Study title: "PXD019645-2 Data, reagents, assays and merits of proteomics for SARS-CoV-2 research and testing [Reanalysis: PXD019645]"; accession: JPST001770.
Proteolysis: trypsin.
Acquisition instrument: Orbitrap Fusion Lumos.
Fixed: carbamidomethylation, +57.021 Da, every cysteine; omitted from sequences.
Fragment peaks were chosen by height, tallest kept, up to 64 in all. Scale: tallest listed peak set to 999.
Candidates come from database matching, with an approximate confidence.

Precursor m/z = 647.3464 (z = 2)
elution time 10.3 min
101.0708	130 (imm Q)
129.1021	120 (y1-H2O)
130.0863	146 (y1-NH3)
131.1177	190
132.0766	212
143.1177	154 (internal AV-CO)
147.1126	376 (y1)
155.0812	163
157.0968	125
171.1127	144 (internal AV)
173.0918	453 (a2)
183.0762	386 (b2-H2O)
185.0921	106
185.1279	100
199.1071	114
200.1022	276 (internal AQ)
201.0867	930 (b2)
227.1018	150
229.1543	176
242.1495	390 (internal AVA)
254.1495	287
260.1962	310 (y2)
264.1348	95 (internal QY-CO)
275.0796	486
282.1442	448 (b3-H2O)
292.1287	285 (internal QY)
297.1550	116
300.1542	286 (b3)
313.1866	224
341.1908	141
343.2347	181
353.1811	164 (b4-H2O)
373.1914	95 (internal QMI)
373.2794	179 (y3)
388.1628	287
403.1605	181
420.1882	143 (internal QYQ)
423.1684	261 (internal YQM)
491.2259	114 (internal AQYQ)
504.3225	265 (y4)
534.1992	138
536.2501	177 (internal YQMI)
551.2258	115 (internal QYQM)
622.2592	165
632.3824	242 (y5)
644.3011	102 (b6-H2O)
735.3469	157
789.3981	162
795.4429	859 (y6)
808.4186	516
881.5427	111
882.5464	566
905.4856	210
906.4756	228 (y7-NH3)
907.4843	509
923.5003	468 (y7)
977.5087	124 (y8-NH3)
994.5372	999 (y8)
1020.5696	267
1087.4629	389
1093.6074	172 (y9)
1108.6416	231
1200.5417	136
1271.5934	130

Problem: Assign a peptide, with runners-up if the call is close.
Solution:
  EAVAQYQMIIK | high